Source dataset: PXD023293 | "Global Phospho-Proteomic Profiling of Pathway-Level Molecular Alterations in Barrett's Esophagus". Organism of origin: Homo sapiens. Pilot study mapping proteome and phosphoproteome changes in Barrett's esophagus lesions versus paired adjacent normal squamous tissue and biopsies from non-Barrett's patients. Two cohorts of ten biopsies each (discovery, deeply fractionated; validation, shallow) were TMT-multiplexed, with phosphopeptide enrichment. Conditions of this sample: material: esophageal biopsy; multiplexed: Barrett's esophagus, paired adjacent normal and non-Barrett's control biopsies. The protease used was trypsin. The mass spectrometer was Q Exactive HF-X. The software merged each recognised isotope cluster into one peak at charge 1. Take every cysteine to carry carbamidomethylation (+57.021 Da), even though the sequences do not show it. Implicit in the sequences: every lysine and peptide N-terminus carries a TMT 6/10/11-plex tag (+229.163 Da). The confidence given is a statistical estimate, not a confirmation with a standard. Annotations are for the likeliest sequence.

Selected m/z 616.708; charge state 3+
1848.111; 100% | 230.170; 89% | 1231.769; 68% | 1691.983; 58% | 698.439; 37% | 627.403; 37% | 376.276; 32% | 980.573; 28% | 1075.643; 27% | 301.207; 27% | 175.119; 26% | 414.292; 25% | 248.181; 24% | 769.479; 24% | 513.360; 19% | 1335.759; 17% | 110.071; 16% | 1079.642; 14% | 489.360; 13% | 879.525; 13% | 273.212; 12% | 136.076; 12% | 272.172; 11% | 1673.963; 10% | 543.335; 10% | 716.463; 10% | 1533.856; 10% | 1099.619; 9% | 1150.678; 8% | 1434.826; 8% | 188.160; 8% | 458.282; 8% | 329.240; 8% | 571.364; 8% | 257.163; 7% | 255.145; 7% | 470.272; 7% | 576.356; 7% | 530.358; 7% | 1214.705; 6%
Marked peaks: 175.119 y1 | 272.172 y2 | 716.463 y4 | 879.525 y5 | 980.573 y6 | 1079.642 y7 | 1150.678 y8 | 1335.759 y10 | 1434.826 y11 | 301.207 b1 | 414.292 b2 | 513.360 b3 | 627.403 b4 | 698.439 b5 | 769.479 b6 | 255.145 y2-NH3 | 273.212 a1 | 1848.111 precursor | 136.076 imm Y | 230.170 whole tag
Suggested sequence: ALVNAAVTYSKPR [near certain, 99%]
Modifications: only the fixed ones
Chemical formula: C78[13C]8H144N20[15N]2O22
Monoisotopic mass: 1847.1035 Da
Bond coverage: 11 of 12
Source protein: ATP synthase F(0) complex subunit g, mitochondrial (ATP5MG, O75964)
Location: 14-26